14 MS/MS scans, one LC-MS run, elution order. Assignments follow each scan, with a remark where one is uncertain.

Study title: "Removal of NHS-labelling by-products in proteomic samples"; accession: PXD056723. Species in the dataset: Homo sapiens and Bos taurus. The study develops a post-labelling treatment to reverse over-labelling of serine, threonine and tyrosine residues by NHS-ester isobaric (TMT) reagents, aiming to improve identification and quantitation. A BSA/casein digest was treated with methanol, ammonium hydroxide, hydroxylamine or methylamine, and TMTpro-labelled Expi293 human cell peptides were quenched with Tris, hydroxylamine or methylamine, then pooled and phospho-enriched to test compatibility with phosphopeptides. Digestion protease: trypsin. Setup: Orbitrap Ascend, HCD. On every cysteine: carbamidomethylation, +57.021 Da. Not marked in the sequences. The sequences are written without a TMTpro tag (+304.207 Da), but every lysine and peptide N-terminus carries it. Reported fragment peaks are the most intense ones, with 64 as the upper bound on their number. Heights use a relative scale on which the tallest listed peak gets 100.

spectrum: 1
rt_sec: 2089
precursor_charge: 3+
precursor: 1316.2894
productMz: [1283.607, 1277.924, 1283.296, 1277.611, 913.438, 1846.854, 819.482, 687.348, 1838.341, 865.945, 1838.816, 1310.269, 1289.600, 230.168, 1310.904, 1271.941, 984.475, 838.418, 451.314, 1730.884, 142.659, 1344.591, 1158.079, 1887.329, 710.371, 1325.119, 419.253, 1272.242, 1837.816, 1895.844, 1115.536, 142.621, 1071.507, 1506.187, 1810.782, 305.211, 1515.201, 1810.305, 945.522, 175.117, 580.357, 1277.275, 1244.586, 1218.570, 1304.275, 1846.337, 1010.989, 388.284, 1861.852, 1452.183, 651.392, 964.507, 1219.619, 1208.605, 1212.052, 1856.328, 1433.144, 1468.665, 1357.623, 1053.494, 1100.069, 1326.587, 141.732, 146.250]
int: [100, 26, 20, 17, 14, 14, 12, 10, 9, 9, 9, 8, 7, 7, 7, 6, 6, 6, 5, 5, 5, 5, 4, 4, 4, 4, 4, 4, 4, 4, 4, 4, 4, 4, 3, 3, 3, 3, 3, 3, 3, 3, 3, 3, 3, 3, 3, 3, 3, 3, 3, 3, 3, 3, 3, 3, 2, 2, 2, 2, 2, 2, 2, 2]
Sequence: ESSTESSQSAKPVSGQDTSGNTEGS(ph)PAAEK as its M+1 isotope [favoured, 70%] or ESSTESSQSAKPVSGQDTSGN(deam)TEGS(ph)PAAEK [outside chance, 10%] or ESSTESSQSAKPVSGQ(deam)DTSGNTEGS(ph)PAAEK [outside chance, 5%]
The 1 Da shift has two readings: isotope or deamidation.
Species: Homo sapiens
Peaks accounted for (best match):
305.211 → intact tag
451.314 → y1
580.357 → y2
651.392 → y3
819.482 → y5
865.945 → b11 2+
945.522 → y7-H3PO4
1010.989 → y18-H3PO4 2+
1100.069 → b16 2+
1283.296 → p-H3PO4 3+
1310.269 → p-NH3 3+
1452.183 → b23 2+
1515.201 → b25-H3PO4 2+
1730.884 → b11

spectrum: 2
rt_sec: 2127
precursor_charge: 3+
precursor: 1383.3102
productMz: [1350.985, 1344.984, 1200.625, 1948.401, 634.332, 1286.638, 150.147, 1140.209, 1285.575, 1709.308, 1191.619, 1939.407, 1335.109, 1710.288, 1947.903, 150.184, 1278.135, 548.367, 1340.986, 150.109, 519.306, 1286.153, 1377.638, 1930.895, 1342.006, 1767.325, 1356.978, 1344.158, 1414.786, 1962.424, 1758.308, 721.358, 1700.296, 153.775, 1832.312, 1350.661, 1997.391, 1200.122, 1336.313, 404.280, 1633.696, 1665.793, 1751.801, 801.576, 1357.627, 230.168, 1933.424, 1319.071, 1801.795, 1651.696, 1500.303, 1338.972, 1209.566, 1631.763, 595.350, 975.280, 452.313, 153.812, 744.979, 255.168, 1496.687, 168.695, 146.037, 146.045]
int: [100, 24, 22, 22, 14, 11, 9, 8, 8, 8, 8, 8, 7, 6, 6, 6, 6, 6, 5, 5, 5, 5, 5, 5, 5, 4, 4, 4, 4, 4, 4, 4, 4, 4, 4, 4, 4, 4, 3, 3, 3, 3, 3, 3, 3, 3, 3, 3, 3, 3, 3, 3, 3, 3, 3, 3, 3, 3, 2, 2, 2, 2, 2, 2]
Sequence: VDDSPS(ph)TSGGSSDGDQRESVQQEPEREQVQPK as its M+1 isotope [outside chance, 20%] or VDDSPSTS(ph)GGSSDGDQRESVQQEPEREQVQPK as its M+1 isotope [outside chance, 10%] or VDDSPS(ph)TSGGSSDGDQRESVQ(deam)QEPEREQVQPK [outside chance, 10%] or VDDSPS(ph)TSGGSSDGDQRESVQQ(deam)EPEREQVQPK [outside chance, 10%]
Peaks accounted for (best match):
404.280 → b1
519.306 → b2
548.367 → y2
634.332 → b3
721.358 → b4
1191.619 → y17-NH3 2+
1200.122 → y17 2+
1200.625 → y17 2+ isotope
1286.153 → y19 2+
1414.786 → y9

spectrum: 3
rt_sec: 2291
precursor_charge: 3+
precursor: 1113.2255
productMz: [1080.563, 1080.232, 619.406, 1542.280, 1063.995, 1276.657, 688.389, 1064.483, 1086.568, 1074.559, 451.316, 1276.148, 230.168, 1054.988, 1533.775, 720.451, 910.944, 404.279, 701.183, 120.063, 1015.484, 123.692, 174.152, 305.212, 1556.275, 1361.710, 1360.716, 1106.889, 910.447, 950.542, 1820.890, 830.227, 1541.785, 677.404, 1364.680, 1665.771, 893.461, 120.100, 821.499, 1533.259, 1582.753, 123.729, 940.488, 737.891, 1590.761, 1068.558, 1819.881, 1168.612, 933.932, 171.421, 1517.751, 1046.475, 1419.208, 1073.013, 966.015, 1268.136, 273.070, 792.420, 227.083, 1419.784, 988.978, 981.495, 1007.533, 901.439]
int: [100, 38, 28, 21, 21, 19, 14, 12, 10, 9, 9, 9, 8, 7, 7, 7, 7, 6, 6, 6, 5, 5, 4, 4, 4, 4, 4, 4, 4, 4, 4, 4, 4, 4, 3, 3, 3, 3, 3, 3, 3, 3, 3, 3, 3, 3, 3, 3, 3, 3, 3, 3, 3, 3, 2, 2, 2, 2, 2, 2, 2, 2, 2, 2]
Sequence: VSQS(ph)PSKDSEENPATEERPEK as its M+1 isotope [favoured, 80%] or VS(ph)QSPSKDSEENPATEERPEK as its M+1 isotope [outside chance, 5%]
The doubt is over which residue is modified.
Species: Homo sapiens
Peaks accounted for (best match):
305.212 → intact tag
404.279 → b1
451.316 → y1
677.404 → y3
688.389 → b4-H3PO4
737.891 → y10 2+
901.439 → y13-H2O 2+
910.447 → y13 2+
910.944 → y13 2+ isotope
988.978 → b12 2+
1073.013 → b14 2+
1074.559 → y6-NH3
1080.232 → p-H3PO4 3+
1080.563 → p-H3PO4 3+ isotope
1106.889 → p-H2O 3+
1276.148 → y17 2+
1276.657 → y17 2+ isotope
1360.716 → y9
1361.710 → y9 isotope
1419.784 → b8-H3PO4
1819.881 → y13
1820.890 → y13 isotope

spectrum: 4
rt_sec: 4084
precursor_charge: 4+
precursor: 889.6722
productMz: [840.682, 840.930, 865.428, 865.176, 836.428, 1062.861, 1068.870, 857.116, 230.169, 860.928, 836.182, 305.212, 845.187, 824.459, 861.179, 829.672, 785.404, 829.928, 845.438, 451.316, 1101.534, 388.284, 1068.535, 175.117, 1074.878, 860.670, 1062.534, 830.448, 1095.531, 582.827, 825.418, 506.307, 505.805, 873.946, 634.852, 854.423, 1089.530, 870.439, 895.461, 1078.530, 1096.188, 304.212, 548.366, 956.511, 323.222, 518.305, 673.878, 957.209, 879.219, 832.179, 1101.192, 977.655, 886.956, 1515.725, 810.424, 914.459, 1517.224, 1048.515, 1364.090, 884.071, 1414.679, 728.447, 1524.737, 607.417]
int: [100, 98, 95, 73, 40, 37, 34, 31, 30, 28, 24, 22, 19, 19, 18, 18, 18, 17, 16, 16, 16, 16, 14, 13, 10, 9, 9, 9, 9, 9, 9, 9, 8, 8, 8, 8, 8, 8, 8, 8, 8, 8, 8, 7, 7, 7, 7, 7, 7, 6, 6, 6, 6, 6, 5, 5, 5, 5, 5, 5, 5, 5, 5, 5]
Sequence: TGKDSGNWDTS(ph)GSELS(ph)EGELEKR as its M+1 isotope [uncertain, 45%] or TGKDSGNWDT(ph)SGSELS(ph)EGELEKR as its M+1 isotope [outside chance, 15%]
The doubt is over which residue is modified.
Peaks accounted for (best match):
175.117 → y1
304.212 → y2 2+
305.212 → intact tag
505.805 → b4 2+
506.307 → b4 2+ isotope
518.305 → y6 2+
582.827 → y7 2+
607.417 → y2
634.852 → b7 2+
673.878 → y9-H3PO4 2+
785.404 → b9 2+
810.424 → y12-H3PO4 2+
870.439 → b11-H3PO4 2+

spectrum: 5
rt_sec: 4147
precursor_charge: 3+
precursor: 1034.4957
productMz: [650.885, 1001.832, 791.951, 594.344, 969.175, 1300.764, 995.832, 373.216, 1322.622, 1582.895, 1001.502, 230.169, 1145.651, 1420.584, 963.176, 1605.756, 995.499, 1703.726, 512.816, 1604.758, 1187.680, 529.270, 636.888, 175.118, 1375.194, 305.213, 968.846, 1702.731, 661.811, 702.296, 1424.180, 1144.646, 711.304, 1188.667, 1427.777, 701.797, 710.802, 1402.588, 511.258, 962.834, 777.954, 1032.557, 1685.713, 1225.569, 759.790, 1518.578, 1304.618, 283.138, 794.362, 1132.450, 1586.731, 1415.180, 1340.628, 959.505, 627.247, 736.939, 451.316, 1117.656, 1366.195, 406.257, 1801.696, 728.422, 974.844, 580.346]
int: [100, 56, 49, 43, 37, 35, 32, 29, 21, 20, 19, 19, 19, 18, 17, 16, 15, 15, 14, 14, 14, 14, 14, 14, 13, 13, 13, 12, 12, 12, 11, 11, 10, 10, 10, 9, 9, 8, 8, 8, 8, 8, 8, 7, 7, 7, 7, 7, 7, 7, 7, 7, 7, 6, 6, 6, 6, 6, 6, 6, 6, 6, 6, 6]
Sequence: TGKEYIPGQPPLSQS(ph)SDSS(ph)PTR as its M+1 isotope [outside chance, 30%] or TGKEYIPGQPPLSQSS(ph)DSS(ph)PTR as its M+1 isotope [outside chance, 25%] or TGKEYIPGQPPLS(ph)QSSDSS(ph)PTR as its M+1 isotope [outside chance, 20%] or TGKEYIPGQPPLSQS(ph)SDS(ph)SPTR as its M+1 isotope [outside chance, 5%]
The doubt is over which residue is modified.
Peaks accounted for (best match):
175.118 → y1
283.138 → int. PGQ
305.213 → intact tag
373.216 → y3
406.257 → b1
512.816 → b4 2+
529.270 → y5-H3PO4
594.344 → b5 2+
627.247 → y5
650.885 → b6 2+
710.802 → y13-H3PO4 2+
711.304 → y13-H3PO4 2+ isotope
759.790 → y13 2+
791.951 → b9 2+
1001.502 → p-H3PO4 3+
1001.832 → p-H3PO4 3+ isotope
1187.680 → b5
1300.764 → b6
1518.578 → y13
1582.895 → b9
1702.731 → y16-H3PO4
1703.726 → y16-H3PO4 isotope

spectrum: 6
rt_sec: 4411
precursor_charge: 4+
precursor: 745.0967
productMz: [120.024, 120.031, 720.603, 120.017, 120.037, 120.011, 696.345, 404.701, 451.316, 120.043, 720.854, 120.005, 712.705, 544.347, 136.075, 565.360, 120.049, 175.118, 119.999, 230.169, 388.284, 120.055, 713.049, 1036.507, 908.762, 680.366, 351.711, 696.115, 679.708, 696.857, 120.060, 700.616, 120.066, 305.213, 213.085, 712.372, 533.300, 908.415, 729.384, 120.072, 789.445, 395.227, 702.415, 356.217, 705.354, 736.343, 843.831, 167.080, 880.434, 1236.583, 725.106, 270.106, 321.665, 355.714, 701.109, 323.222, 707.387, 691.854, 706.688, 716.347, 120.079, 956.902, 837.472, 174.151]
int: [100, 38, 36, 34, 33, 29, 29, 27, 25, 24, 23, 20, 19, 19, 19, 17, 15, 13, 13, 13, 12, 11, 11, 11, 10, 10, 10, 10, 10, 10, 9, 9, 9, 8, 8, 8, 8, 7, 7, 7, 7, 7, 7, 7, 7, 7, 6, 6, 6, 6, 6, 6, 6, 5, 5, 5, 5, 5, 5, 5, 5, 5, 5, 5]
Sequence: RT(ph)PS(ph)PSQGGYFGPDLYSHNK as its M+1 isotope [favoured, 80%] or RT(ph)PS(ph)PSQ(deam)GGYFGPDLYSHNK [outside chance, 5%]
The 1 Da shift has two readings: isotope or deamidation.
Peaks accounted for (best match):
120.079 → immonium F
136.075 → immonium Y
305.213 → intact tag
321.665 → b2 2+
351.711 → y3 2+
395.227 → y4 2+
404.701 → b4-H3PO4 2+
451.316 → y1
533.300 → y6 2+
544.347 → b2-H3PO4
565.360 → y2
702.415 → y3
789.445 → y4

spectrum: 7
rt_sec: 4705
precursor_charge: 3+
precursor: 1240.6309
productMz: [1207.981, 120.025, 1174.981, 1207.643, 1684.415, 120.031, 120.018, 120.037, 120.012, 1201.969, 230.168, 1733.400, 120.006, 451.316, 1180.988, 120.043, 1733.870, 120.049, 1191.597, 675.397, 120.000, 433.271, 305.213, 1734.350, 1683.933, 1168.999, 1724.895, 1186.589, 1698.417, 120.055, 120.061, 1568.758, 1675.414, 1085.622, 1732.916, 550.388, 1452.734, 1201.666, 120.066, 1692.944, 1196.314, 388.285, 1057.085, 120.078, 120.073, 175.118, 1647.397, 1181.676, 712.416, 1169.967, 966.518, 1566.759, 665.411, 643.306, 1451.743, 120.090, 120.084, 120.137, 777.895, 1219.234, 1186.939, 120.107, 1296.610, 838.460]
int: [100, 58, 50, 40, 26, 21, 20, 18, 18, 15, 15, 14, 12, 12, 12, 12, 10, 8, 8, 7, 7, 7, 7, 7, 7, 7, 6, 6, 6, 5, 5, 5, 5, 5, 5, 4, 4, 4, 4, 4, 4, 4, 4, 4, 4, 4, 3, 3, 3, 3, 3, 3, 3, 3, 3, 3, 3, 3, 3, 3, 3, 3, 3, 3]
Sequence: QLEYQQLEDDKLS(ph)QKS(ph)SSSK as its M+2 isotope [uncertain, 50%] or QLEYQQLEDDKLSQKS(ph)SSS(ph)K as its M+2 isotope [outside chance, 5%] or QLEYQQLEDDKLS(ph)QKSSSS(ph)K as its M+2 isotope [outside chance, 5%] or QLEYQQLEDDKLSQKSS(ph)SS(ph)K as its M+2 isotope [outside chance, 5%]
The doubt is over which residue is modified.
Peaks accounted for (best match):
305.213 → intact tag
433.271 → b1
451.316 → y1
675.397 → b3
712.416 → y4
838.460 → b4
966.518 → b5
1191.597 → y12 2+
1207.643 → b7
1451.743 → b9
1452.734 → b9 isotope
1566.759 → b10

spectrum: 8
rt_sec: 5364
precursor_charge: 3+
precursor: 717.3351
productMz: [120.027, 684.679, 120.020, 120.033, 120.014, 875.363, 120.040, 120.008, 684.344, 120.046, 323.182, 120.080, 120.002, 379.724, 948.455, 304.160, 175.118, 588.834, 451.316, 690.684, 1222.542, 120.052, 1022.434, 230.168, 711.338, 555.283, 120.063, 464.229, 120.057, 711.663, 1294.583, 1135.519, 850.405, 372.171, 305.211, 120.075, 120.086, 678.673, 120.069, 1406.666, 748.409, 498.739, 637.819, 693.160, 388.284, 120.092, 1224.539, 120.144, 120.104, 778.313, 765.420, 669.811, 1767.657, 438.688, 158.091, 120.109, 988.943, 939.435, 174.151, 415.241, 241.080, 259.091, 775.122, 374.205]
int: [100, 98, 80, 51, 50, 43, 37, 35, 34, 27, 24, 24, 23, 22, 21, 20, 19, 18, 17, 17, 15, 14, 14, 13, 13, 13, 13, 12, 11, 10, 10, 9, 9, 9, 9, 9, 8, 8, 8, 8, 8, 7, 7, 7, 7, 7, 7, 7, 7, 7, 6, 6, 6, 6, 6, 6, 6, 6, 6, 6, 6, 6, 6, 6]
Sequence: RDS(ph)LASLFPSEEEER as its M+1 isotope [secure, 99%]
Chemical formula: C82[13C]7H143N22[15N]2O35P
Calculated mass: 2148.0061 Da
Residues the ladder does not order: R1-S3, L4-A5, S10-E13
Peaks accounted for:
120.080 → immonium F
158.091 → y1-NH3
175.118 → y1
304.160 → y2
305.211 → intact tag
323.182 → b3-H3PO4 2+
372.171 → b3 2+
379.724 → b4-H3PO4 2+
415.241 → b5-H3PO4 2+
464.229 → b5 2+
498.739 → b6-H2O 2+
555.283 → b7-H2O 2+
588.834 → b8-H3PO4 2+
637.819 → b8 2+
684.344 → p-H3PO4 3+
684.679 → p-H3PO4 3+ isotope
778.313 → y6
875.363 → y7
1022.434 → y8
1135.519 → y9
1222.542 → y10
1406.666 → y12

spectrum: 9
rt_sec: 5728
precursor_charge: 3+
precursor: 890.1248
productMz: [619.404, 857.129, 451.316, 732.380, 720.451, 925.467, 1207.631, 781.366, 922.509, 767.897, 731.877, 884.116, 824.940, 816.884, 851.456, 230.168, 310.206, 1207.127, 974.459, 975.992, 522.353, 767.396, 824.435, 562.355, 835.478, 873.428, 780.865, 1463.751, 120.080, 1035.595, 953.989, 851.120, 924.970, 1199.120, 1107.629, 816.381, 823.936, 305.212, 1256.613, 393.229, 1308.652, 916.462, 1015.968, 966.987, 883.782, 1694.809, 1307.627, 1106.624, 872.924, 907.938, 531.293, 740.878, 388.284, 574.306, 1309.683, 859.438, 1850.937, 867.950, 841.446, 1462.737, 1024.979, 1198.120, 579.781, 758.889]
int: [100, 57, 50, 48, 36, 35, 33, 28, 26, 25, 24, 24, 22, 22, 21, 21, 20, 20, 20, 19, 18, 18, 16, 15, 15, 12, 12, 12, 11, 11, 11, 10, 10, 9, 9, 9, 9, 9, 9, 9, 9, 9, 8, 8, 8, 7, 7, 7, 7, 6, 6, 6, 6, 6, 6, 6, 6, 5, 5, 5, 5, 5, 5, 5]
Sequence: TRPGS(ph)FQSLSDALSDTPAK as its M+2 isotope [probable, 95%]
Chemical formula: C100[13C]14H187N26[15N]4O40P
Calculated mass: 2665.3610 Da
Residues the ladder does not order: T1-R2, P3-Q7, S8-D11
Peaks accounted for:
120.080 → immonium F
305.212 → intact tag
310.206 → y3 2+
393.229 → b5-H3PO4 2+
451.316 → y1
522.353 → y2
562.355 → b2
574.306 → b8-H3PO4 2+
579.781 → b7 2+
619.404 → y3
720.451 → y4
731.877 → b11-H3PO4 2+
732.380 → b11-H3PO4 2+ isotope
767.396 → b12-H3PO4 2+
767.897 → b12-H3PO4 2+ isotope
780.865 → b11 2+
781.366 → b11 2+ isotope
816.381 → b12 2+
816.884 → b12 2+ isotope
823.936 → b13-H3PO4 2+
824.435 → b13-H3PO4 2+ isotope
824.940 → b13-H3PO4 2+ 2nd isotope
835.478 → y5
872.924 → b13 2+
873.428 → b13 2+ isotope
883.782 → p-NH3 3+
884.116 → p-NH3 3+ isotope
922.509 → y6
924.970 → b15-H3PO4 2+
925.467 → b15-H3PO4 2+ isotope
1015.968 → b16-NH3 2+
1035.595 → y7
1106.624 → y8
1107.629 → y8 isotope
1462.737 → b11-H3PO4
1463.751 → b11-H3PO4 isotope

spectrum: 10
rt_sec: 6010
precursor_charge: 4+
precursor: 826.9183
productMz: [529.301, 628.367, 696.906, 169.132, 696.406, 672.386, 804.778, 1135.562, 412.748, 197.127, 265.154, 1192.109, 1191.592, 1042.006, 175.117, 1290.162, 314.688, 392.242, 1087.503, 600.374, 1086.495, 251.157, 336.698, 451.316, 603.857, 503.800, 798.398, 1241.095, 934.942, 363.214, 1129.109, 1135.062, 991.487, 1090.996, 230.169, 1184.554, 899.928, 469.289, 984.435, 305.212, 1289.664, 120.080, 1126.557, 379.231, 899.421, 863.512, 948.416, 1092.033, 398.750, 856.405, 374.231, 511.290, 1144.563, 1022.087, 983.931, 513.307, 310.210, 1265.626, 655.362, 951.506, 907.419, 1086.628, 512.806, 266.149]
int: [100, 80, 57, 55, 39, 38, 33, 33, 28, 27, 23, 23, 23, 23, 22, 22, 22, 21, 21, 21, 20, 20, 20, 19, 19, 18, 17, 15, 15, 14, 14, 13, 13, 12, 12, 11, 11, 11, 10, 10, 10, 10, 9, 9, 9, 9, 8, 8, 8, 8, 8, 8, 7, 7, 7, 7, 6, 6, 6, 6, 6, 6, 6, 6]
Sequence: SHVPVLSVTLASDNAQNQGELS(ph)PPFRR as its M+1 isotope [secure, 98%]
Chemical formula: C134[13C]7H229N40[15N]2O47P
Calculated mass: 3302.6733 Da
Species: Homo sapiens
Residues the ladder does not order: T9-L10, S12-S22, P23-R26
Peaks accounted for:
120.080 → immonium F
169.132 → int. VP-CO
175.117 → y1
197.127 → int. VP
265.154 → b2 2+
305.212 → intact tag
310.210 → int. PVL
314.688 → b3 2+
336.698 → y5 2+
363.214 → b4 2+
392.242 → b1
412.748 → b5 2+
469.289 → b6 2+
503.800 → b7-H2O 2+
511.290 → b2-H2O
512.806 → b7 2+
513.307 → b7 2+ isotope
529.301 → b2
600.374 → a3
603.857 → b9-H2O 2+
628.367 → b3
655.362 → y5-NH3
672.386 → y5
798.398 → y14-H3PO4 2+
899.421 → y16-H3PO4 2+
899.928 → y16-H3PO4 2+ isotope
934.942 → y17-H3PO4 2+
948.416 → y16 2+
983.931 → y17 2+
984.435 → y17 2+ isotope
991.487 → y18-H3PO4 2+
1042.006 → y19-H3PO4 2+
1090.996 → y19 2+
1135.062 → y21-H3PO4 2+
1135.562 → y21-H3PO4 2+ isotope
1191.592 → y22-H3PO4 2+
1289.664 → y24-H3PO4 2+
1290.162 → y24-H3PO4 2+ isotope

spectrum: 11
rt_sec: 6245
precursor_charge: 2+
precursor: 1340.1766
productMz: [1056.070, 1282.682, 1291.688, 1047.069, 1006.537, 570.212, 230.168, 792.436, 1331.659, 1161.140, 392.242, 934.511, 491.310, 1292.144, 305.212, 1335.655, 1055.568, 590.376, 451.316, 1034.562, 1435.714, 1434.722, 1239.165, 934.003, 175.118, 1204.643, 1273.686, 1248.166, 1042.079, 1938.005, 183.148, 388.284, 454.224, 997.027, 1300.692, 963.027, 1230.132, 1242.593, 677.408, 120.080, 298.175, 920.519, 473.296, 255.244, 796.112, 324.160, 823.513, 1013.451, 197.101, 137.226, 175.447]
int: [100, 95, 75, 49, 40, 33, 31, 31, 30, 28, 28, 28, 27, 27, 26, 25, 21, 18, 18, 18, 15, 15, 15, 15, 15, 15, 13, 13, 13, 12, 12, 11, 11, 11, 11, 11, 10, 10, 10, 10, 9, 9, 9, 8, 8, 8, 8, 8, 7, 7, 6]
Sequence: SVVSDLEADDVKGSVPLS(ph)SS [uncertain, 50%] or SVVSDLEADDVKGSVPLSS(ph)S [uncertain, 40%] or SVVSDLEADDVKGS(ph)VPLSSS [outside chance, 5%]
The doubt is over which residue is modified.
Species: Homo sapiens
Peaks accounted for (best match):
305.212 → intact tag
392.242 → b1
473.296 → b2-H2O
491.310 → b2
570.212 → y5
590.376 → b3
677.408 → b4
792.436 → b5
934.003 → b12 2+
934.511 → b12 2+ isotope
997.027 → b14-H2O 2+
1034.562 → b7
1047.069 → b15-NH3 2+
1055.568 → b15 2+
1331.659 → p-NH3 2+
1335.655 → b10
1434.722 → b11
1435.714 → b11 isotope

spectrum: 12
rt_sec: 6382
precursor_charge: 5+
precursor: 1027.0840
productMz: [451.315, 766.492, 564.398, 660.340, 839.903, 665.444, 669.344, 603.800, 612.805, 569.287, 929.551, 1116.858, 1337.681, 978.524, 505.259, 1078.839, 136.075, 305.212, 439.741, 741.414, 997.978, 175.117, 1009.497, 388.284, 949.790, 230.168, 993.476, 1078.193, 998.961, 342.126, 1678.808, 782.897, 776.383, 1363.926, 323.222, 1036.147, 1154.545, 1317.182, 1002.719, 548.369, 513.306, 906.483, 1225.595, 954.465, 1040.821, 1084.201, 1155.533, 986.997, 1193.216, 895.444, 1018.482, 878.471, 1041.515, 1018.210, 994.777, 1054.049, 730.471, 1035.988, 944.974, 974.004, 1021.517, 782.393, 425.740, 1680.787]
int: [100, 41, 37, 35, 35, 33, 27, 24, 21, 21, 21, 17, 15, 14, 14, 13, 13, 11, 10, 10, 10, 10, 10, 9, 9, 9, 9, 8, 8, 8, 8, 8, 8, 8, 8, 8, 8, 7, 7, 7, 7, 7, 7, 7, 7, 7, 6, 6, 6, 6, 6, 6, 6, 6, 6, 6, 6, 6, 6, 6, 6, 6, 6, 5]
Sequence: AHVEHMQSLPEDPLETSKEEEELNDS(ph)S(ph)EELYTTIK as its M+1 isotope [outside chance, 25%] or AHVEHMQSLPEDPLETS(ph)KEEEELNDS(ph)SEELYTTIK as its M+1 isotope [outside chance, 20%] or AHVEHMQSLPEDPLETS(ph)KEEEELNDSS(ph)EELYTTIK as its M+1 isotope [outside chance, 15%] or AHVEHMQSLPEDPLET(ph)S(ph)KEEEELNDSSEELYTTIK as its M+1 isotope [outside chance, 10%]
The doubt is over which residue is modified.
Peaks accounted for (best match):
136.075 → immonium Y
305.212 → intact tag
342.126 → int. PED
439.741 → b5 2+
451.315 → y1
505.259 → b6 2+
513.306 → b2
564.398 → y2
569.287 → b7 2+
603.800 → b8-H2O 2+
612.805 → b8 2+
660.340 → b9-H2O 2+
665.444 → y3
669.344 → b9 2+
741.414 → b4
766.492 → y4
782.393 → b11 2+
782.897 → b11 2+ isotope
839.903 → b12 2+
878.471 → b5
929.551 → y5
944.974 → b14 2+
1009.497 → b15 2+
1337.681 → b9
1678.808 → b12

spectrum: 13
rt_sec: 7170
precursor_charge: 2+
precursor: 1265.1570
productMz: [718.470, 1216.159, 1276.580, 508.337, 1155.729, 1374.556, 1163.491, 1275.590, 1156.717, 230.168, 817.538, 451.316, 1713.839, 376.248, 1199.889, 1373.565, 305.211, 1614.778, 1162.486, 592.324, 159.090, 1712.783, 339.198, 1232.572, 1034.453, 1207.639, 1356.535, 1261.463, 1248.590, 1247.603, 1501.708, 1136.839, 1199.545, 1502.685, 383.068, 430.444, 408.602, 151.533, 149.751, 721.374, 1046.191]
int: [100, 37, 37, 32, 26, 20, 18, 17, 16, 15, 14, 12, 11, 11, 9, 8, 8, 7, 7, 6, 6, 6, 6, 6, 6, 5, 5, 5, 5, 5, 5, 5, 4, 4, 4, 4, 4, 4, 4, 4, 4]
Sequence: AT(ph)N(deam)ESEDEIPQLVPIGK [probable, 85%]
Chemical formula: C95[13C]14H180N21[15N]4O40P
Calculated mass: 2528.2908 Da
Precursor error: +3.4 ppm
Species: Homo sapiens
Residues the ladder does not order: T2-E8, P10-L12, P14-I15
Peaks accounted for:
305.211 → intact tag
339.198 → int. IPQ
376.248 → b1
451.316 → y1
508.337 → y2
718.470 → y4
817.538 → y5
1034.453 → b7-H3PO4
1155.729 → y8
1163.491 → b8-H3PO4
1216.159 → p-H3PO4 2+
1261.463 → b8
1276.580 → b9-H3PO4
1356.535 → b9-H2O
1374.556 → b9
1614.778 → b12-H3PO4
1713.839 → b13-H3PO4

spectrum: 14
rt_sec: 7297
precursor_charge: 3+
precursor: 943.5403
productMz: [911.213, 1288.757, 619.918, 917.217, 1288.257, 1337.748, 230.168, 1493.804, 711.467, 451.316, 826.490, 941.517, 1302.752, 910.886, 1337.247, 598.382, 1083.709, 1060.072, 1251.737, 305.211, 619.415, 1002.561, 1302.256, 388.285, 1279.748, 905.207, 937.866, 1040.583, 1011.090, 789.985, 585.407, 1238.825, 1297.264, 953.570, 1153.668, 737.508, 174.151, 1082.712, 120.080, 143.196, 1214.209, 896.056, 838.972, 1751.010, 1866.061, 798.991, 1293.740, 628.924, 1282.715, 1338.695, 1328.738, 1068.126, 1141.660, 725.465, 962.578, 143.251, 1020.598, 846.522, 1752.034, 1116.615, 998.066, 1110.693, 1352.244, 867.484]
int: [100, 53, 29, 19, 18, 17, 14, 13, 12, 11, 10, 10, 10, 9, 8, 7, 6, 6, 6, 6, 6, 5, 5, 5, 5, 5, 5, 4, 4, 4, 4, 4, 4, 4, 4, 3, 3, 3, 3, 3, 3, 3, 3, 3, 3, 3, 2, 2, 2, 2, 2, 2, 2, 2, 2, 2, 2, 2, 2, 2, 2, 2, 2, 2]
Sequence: DGKELEGT(ph)AKLEIK as its M+1 isotope [secure, 99%]
Chemical formula: C98[13C]28H216N21[15N]8O39P
Calculated mass: 2826.6250 Da
Species: Homo sapiens
Residues the ladder does not order: D1-L5, E6-G7, T8-A9, K10-I13
Peaks accounted for:
305.211 → intact tag
451.316 → y1
619.918 → y5 2+
725.465 → y8-H3PO4 2+
789.985 → y9-H3PO4 2+
838.972 → y9 2+
846.522 → y10-H3PO4 2+
1020.598 → b4-H2O
1238.825 → y5
1337.748 → b7